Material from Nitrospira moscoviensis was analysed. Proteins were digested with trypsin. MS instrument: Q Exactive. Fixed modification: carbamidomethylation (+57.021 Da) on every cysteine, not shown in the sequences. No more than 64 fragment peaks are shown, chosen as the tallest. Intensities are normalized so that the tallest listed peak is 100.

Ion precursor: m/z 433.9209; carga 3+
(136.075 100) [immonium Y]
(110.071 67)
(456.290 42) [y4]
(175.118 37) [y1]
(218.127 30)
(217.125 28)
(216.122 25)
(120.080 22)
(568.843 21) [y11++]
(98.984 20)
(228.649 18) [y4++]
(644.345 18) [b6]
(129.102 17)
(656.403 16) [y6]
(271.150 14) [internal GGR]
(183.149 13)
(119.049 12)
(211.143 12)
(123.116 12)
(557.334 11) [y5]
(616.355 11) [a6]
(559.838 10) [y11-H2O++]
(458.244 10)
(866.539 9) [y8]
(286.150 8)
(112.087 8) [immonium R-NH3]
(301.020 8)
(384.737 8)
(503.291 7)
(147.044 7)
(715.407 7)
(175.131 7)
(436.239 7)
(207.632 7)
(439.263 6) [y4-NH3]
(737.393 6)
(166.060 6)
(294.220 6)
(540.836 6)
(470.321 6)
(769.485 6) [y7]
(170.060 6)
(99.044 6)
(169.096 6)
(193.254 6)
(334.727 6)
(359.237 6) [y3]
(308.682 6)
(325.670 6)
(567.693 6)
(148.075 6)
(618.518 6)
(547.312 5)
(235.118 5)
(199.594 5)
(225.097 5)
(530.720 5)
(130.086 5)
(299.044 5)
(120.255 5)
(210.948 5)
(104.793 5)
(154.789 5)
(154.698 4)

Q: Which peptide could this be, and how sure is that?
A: YGGRPLVTPALR
Chance of being right: 99%